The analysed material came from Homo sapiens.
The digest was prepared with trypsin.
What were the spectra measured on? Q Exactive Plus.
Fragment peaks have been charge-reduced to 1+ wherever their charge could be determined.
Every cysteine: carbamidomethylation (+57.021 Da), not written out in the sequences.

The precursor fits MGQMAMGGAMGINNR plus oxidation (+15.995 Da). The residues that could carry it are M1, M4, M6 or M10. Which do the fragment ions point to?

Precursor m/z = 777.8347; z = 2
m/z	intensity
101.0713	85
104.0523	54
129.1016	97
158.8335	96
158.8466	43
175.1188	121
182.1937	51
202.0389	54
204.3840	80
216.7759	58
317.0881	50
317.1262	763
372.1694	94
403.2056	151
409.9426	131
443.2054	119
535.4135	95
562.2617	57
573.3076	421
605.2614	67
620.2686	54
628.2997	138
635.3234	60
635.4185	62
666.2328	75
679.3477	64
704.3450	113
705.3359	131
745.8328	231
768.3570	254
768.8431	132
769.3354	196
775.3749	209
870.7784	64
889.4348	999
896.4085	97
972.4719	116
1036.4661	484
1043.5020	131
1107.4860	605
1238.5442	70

The signal assigned to y10 at 1036.4661 and y11 at 1107.4860 is compatible with M6 and not with M4. The ion evidence from y6 at 704.3450, y7 at 775.3749 and y9 at 889.4348 matches a modified M6 and not a modification on M10. b3 at 317.1262, y10 at 1036.4661 and y11 at 1107.4860 will fit M6 but will not fit M1. MGQMAM[Oxidation]GGAMGINNR, modified at M6.

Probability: 0.99
Explained peaks: y1 = 175.1188; y3 = 403.2056; y5 = 573.3076; y6 = 704.3450; y7 = 775.3749; y9 = 889.4348; y10 = 1036.4661; y11 = 1107.4860; y12 = 1238.5442; b3 = 317.1262; b6 = 666.2328; y11-CH4SO = 1043.5020; precursor-CH4SO^2 = 745.8328; precursor-H2O^2 = 768.8431; precursor-NH3^2 = 769.3354; imm Q = 101.0713; imm M = 104.0523